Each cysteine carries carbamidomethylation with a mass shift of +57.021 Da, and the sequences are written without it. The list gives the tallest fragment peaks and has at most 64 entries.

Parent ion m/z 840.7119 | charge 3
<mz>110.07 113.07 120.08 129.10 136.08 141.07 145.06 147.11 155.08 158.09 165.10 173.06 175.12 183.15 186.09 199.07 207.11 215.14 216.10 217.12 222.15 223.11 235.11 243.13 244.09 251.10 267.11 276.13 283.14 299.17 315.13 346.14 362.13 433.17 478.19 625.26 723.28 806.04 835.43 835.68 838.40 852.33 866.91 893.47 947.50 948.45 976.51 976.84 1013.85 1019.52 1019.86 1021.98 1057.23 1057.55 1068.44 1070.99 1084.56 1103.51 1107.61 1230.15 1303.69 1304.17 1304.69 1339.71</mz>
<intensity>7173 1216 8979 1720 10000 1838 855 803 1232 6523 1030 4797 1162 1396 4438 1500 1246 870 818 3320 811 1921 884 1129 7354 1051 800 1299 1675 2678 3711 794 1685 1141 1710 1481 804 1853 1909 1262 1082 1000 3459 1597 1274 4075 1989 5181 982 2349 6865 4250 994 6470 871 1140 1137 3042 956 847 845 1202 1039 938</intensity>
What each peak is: 217.12 -> y2 | 1068.44 -> y9 | 838.40 -> y14²⁺ | 866.91 -> y15²⁺ | 1021.98 -> y17²⁺ | 1103.51 -> y18²⁺ | 173.06 -> b2 | 244.09 -> b3 | 315.13 -> b4 | 478.19 -> b5 | 625.26 -> b6 | 145.06 -> a2 | 216.10 -> a3 | 155.08 -> GP internal | 207.11 -> AY-CO internal | 235.11 -> AY internal | 267.11 -> EH internal | 110.07 -> Imm-H | 120.08 -> Imm-F | 136.08 -> Imm-Y
Top candidate: DGAAYFYGPIFIHPEETEHEPT
Reliability: very likely, 90%
Mods: none
Molecular formula: C117H158N26O37
Calculated mass: 2519.1281 Da
Precursor mass error: -5.6 ppm
Organism: Homo sapiens
Cleavage: one end was not made by the enzyme
Order taken from the database: D1-G2, P9-H13, P14-E20, P21-T22

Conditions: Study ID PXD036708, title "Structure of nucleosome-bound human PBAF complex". The analysed material came from Homo sapiens. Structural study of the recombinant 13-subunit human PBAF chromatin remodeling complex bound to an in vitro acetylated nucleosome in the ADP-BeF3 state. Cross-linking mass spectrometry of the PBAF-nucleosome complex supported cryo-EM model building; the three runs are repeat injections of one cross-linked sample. Experimental condition: strain: Expi293F; material: purified recombinant PBAF complex bound to acetylated nucleosome; treatment: DSS cross-linking with ADP-BeF3. Digestion of the proteins employed trypsin. The instrument was Q Exactive, and the fragmentation method was HCD.